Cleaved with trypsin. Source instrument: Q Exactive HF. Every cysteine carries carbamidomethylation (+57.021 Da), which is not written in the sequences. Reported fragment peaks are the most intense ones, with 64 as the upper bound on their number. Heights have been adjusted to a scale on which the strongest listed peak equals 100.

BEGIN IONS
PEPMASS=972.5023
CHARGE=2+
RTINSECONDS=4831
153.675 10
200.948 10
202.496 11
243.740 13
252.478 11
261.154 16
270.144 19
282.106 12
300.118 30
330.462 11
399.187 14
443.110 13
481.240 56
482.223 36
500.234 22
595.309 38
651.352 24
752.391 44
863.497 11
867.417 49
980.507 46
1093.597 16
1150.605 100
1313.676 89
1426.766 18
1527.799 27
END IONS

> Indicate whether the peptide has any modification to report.
No, none.

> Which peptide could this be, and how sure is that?
ETSVTLYGIIDTGIGYNK (prob. 0.99)

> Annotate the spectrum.
y2: 261.154
b3-H2O: 300.118
b4-H2O: 399.187
y4: 481.240
b5-H2O: 500.234
y6: 651.352
y7: 752.391
y8: 867.417
y9: 980.507
y10: 1093.597
y11: 1150.605
y12: 1313.676
y13: 1426.766
y14: 1527.799

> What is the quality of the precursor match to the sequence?
The mass error is +0.7 ppm, as the calculated m/z is 972.5017.

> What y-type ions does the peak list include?
y2, y4, y6, y7, y8, y9, y10, y11, y12, y13 and y14.

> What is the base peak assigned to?
m/z 1150.605 corresponds to y11, i.e. the last 11 residues (GIIDTGIGYNK), charge 1+.

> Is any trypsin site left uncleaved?
It has none.